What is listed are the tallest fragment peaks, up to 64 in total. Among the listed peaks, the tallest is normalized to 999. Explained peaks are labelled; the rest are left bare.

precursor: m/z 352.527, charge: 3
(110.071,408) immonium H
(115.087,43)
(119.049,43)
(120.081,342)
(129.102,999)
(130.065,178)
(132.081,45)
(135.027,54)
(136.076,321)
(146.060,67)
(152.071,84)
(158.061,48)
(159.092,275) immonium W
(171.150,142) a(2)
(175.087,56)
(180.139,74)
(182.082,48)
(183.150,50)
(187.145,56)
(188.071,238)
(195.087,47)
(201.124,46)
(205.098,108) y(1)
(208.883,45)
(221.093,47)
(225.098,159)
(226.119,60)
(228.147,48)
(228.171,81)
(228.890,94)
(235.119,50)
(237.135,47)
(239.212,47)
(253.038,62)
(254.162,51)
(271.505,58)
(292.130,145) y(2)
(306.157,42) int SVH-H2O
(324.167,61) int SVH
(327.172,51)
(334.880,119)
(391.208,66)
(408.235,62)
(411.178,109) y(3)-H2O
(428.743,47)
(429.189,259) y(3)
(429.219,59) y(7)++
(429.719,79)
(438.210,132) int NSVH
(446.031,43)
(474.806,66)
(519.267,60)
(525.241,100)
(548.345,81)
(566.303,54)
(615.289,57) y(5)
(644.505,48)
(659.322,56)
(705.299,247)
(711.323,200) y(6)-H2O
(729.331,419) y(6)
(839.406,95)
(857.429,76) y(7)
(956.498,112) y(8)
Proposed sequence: VVKNSVHSW, 99%
PTMs: none
Theoretical neutral mass: 1054.5560 Da
Intensity explained: 34%
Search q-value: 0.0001
Protein match: Fanconi anemia group I protein (FANCI, Q9NVI1)
Location: 367-375
Organism: Homo sapiens
Measured neutral mass: 1054.559 Da
Residues the ladder does not order: S5-V6

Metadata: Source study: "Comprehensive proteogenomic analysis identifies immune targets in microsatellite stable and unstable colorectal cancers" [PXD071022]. The material is from Homo sapiens. Sample conditions: material: primary tumor tissue (colon); clinical group: colorectal adenocarcinoma; extract: HLA class I peptides (W6/32 immunoprecipitation). Protease digestion: not performed. Data acquired on Orbitrap Ascend.